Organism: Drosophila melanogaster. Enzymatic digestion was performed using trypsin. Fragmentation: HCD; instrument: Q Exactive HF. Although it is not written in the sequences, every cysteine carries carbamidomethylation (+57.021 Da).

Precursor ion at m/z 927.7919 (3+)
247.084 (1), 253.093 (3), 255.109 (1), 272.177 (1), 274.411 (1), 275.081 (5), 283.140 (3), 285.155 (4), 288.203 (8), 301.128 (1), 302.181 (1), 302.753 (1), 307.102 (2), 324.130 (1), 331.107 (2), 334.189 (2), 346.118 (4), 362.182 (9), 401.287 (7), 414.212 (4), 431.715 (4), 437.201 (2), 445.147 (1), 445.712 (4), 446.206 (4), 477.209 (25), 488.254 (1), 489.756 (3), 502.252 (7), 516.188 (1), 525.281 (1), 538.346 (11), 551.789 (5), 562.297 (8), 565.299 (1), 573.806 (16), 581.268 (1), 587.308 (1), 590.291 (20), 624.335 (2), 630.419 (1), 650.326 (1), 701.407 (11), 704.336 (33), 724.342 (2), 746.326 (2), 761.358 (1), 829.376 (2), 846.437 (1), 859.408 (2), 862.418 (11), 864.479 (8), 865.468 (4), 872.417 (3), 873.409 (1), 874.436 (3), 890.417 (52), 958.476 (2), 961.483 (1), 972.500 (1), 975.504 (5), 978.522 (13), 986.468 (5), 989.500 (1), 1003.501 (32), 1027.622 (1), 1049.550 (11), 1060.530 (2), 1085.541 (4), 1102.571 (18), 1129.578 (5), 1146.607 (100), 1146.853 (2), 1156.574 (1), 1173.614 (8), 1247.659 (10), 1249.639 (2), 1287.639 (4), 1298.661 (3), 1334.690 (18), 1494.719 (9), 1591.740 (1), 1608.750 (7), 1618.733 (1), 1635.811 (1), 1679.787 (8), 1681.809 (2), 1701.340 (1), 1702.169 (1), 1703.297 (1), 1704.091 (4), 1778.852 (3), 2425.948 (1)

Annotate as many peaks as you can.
{"288.20": "y2 +LR", "401.29": "y3 +I", "538.35": "y4 +H", "701.41": "y5 +Y", "864.48": "y6 +Y", "978.52": "y7 +N", "489.76": "y7 2+", "1049.55": "y8 +A", "525.28": "y8 2+", "1146.61": "y9 +P", "573.81": "y9 2+", "1247.66": "y10 +T", "624.34": "y10 2+", "1334.69": "y11 +S", "1494.72": "y12 +C", "1608.75": "y13 +N", "1679.79": "y14 +A", "1778.85": "y15 +V", "362.18": "b3 +(pyro)-QLH", "477.21": "b4 +D", "590.29": "b5 +I", "704.34": "b6 +N", "890.42": "b7 +W", "445.71": "b7 2+", "1003.50": "b8 +I", "502.25": "b8 2+", "1102.57": "b9 +V", "551.79": "b9 2+", "1173.61": "b10 +A", "587.31": "b10 2+", "1287.64": "b11 +N", "724.34": "b12 2+ +C", "961.48": "y7-NH3", "1129.58": "y9-NH3", "565.30": "y9-NH3 2+", "1591.74": "y13-NH3", "872.42": "b7-H2O", "437.20": "b7-NH3 2+", "986.47": "b8-NH3", "1085.54": "b9-NH3", "1156.57": "b10-NH3", "1618.73": "b14-NH3", "334.19": "a3", "562.30": "a5", "862.42": "a7", "975.50": "a8", "247.08": "internal-NC-CO", "253.09": "internal-HD", "275.08": "internal-NC", "283.14": "internal-PAN", "285.16": "internal-VAN", "301.13": "internal-NW", "346.12": "internal-ANC", "414.21": "internal-INW", "446.21": "internal-PANY", "746.33": "internal-PANYYH"}

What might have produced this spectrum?
(pyro)-QLHDINWIVANCSTPANYYHILR
Confidence: 0.99

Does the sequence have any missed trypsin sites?
None.

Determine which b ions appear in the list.
b3, b4, b5, b6, b7, b8, b9, b10, b11 and b12.

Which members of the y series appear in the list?
y2, y3, y4, y5, y6, y7, y8, y9, y10, y11, y12, y13, y14 and y15.

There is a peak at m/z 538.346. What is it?
The ion y4 accounts for m/z 538.346: the last 4 residues (HILR), charge 1+.